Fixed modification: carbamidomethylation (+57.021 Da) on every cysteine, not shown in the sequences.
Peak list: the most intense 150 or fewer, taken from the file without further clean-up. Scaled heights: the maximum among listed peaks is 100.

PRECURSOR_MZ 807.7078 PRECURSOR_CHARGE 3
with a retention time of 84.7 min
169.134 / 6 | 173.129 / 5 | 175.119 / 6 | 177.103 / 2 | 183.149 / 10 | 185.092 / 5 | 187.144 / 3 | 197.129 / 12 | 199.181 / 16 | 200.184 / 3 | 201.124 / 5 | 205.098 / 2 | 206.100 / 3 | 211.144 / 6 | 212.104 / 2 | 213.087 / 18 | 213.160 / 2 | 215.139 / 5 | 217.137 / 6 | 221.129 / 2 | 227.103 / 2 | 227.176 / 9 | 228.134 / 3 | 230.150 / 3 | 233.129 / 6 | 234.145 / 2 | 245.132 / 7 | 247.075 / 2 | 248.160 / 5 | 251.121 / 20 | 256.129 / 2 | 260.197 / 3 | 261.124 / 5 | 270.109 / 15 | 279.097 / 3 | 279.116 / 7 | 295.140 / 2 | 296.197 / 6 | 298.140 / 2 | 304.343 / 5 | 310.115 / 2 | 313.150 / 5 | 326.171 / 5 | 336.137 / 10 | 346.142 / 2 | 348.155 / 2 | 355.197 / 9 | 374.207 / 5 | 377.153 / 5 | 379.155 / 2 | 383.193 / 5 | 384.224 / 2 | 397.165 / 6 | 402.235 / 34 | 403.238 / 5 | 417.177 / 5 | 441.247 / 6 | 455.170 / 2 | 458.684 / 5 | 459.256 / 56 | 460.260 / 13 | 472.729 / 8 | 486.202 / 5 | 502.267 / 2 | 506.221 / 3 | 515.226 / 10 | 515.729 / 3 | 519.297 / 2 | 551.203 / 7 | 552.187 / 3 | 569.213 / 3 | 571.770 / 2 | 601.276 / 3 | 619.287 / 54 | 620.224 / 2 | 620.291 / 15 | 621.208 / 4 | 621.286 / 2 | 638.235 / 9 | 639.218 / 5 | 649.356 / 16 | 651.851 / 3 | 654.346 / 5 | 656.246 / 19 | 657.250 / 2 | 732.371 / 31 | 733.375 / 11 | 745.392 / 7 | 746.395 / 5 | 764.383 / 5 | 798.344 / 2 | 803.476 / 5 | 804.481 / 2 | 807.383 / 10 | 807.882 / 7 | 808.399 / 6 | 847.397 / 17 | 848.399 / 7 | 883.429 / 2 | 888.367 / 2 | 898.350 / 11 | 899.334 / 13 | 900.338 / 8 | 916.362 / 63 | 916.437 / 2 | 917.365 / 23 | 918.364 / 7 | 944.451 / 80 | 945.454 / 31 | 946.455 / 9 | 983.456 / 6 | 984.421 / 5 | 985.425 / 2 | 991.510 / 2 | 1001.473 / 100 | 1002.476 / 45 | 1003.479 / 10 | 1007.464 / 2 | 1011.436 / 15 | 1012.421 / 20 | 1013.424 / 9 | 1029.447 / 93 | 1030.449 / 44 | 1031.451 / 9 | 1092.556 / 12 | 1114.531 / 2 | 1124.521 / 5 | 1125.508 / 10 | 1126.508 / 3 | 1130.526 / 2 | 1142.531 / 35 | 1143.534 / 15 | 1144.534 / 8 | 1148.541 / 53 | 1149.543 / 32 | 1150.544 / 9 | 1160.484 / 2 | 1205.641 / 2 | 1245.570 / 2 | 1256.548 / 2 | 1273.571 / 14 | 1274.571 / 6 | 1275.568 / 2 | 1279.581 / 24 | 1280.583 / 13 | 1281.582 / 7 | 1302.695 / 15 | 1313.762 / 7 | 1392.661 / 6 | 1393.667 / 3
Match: QMHGDSPYLIMFGPDICGPGTK
Assignment confidence: 0.99
Lower-ranked matches: none found
PTMs: only the fixed ones; Theoretical neutral mass: 2420.0963 Da; Error: +2.2 ppm; Intensity explained: 85%; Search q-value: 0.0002; Observed mass: 2420.102 Da; Order not fixed by the main ion series: Q1-H3, G4-D5, P19-G20, T21-K22
Explained peaks:
ion	m/z
int(FG-CO)	177.103
int(SP)	185.092
int(LI-CO)	199.181
int(LI-CO) 13C	200.184
int(FG)	205.098
int(GPG)	212.104
int(PD)	213.087
int(IM-CO)	217.137
y5-H2O++	221.129
int(LI)	227.176
y2-H2O	230.150
int(PY-CO)	233.129
int(IM)	245.132
y2	248.160
int(MF-CO)	251.121
int(PGT)	256.129
int(PY)	261.124
int(GPD)	270.109
int(MF)	279.116
int(HGD)	310.115
int(GPGT)	313.150
int(PDI)	326.171
int(MFG)	336.137
int(SPY)	348.155
int(PYL)	374.207
b7++	377.153
b3-H2O	379.155
int(GPDI)	383.193
y4-H2O	384.224
b3	397.165
y4	402.235
y4 13C	403.238
int(FGPD)	417.177
y5-H2O	441.247
b8++	458.684
y5	459.256
y5 13C	460.260
y9++	472.729
int(PDIC)	486.202
b9-H2O++	506.221
b9++	515.226
b9++ 13C	515.729
b5-H2O	551.203
b5-NH3	552.187
b5	569.213
b10++	571.770
y6-H2O	601.276
y6	619.287
y6 13C	620.291
b6-H2O	638.235
b6-NH3	639.218
b6	656.246
b6 13C	657.250
y7	732.371
y7 13C	733.375
y8	847.397
y8 13C	848.399
y16++	883.429
a8	888.367
b8-H2O	898.350
b8-NH3	899.334
b8-NH3 13C	900.338
b8	916.362
b8 13C	917.365
b8 13C2	918.364
y9	944.451
y9 13C	945.454
y9 13C2	946.455
y10-H2O	983.456
y10	1001.473
y10 13C	1002.476
y10 13C2	1003.479
b9-H2O	1011.436
b9-NH3	1012.421
b9-NH3 13C	1013.424
b9	1029.447
b9 13C	1030.449
b9 13C2	1031.451
a10	1114.531
b10-H2O	1124.521
b10-NH3	1125.508
b10-NH3 13C	1126.508
y11-H2O	1130.526
b10	1142.531
b10 13C	1143.534
b10 13C2	1144.534
y11	1148.541
y11 13C	1149.543
y11 13C2	1150.544
a11	1245.570
b11-NH3	1256.548
b11	1273.571
b11 13C	1274.571
b11 13C2	1275.568
y12	1279.581
y12 13C	1280.583
y12 13C2	1281.582
y13	1392.661
y13 13C	1393.667

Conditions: Enzyme: trypsin. The instrument was Q Exactive.